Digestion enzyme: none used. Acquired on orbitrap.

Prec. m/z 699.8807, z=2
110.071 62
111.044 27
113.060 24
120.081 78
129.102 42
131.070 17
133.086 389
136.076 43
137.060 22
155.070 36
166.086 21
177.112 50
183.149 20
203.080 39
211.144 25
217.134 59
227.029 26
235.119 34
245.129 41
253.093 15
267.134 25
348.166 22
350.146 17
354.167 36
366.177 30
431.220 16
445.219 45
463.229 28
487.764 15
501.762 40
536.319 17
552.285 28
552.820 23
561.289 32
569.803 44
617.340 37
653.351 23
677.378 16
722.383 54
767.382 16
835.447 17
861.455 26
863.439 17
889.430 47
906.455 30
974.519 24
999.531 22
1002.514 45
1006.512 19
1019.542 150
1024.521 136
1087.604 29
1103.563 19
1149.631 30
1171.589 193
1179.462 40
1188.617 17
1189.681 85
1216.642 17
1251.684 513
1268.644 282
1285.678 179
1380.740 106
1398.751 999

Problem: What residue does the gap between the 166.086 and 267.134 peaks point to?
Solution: Taking the difference yields 101.048, in agreement with threonine (T), residue mass 101.048.

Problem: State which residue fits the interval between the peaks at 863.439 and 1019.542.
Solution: Gap: 156.103 | Match: arginine (R) | Residue mass: 156.101

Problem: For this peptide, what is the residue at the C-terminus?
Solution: Phenylalanine, written F.

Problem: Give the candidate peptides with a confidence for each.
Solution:
1) IPFYRGERITF, probability 99%

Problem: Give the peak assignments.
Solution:
precursor 1398.751
y10-NH3 1268.644
y9-NH3 1171.589
y10 1285.678
b8 1019.542
y8-NH3 1024.521
Imm-F 120.081
y6 722.383
b8-NH3 1002.514
Imm-Y 136.076
b8-NH3^2 501.762
b10^2 617.340
y7-NH3 861.455
y2 267.134
b2 211.144
y1 166.086
a2 183.149
y4 536.319
b7 863.439
b10-NH3 1216.642
a7 835.447
y9 1188.617
b5 677.378

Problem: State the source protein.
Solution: BOS complex subunit NOMO1 (NOMO1, Q15155), residues 292 to 302 (other genes whose proteins hold it: 2).

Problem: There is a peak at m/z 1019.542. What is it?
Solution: m/z 1019.542 is b8: the first 8 residues (IPFYRGER), charge 1+.